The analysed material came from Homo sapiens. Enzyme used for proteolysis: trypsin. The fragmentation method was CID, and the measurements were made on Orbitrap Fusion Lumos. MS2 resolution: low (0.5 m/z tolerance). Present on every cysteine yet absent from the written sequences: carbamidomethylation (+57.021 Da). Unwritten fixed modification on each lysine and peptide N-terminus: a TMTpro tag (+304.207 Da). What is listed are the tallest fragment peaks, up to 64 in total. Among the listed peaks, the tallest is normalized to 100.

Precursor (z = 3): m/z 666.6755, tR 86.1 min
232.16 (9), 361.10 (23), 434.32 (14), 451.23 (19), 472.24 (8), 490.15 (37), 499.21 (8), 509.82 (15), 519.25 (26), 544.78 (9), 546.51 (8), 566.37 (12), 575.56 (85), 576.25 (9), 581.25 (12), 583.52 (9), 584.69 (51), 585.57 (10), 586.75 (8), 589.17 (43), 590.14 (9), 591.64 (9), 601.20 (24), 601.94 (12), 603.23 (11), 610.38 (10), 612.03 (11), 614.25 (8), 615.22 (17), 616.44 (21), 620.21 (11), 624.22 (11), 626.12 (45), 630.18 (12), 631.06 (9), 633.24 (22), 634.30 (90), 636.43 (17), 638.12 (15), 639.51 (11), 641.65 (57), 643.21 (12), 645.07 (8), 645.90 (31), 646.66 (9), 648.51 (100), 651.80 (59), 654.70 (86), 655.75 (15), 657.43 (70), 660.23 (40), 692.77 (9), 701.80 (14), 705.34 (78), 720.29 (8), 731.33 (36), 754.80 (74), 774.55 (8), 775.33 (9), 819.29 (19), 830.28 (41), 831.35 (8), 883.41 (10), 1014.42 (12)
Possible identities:
1. ADDNFSTIVAAVEEGR | 0.99
Mods: only the fixed ones | Chemical formula: C79[13C]7H137N21[15N]2O31 | Monoisotopic mass: 1997.0026 Da | Mass error: +1.0 ppm | Explained intensity: 37% | Bond coverage: 9 of 15 | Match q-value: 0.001 | Measured neutral mass: 1997.005 Da | Termini: one end was not made by the enzyme | Residues the ladder does not order: A1-N4, S6-I8, G15-R16
Peak identities:
232.16: y2
361.10: y3
490.15: y4
566.37: y11++
584.69: b8++
589.17: y5
590.14: y5 isotope
634.30: b9++
643.21: y6-NH3
660.23: y6
705.34: b11++
720.29: b4
731.33: y7
754.80: b12++ or y14++
819.29: b13++
830.28: y8
831.35: y8 isotope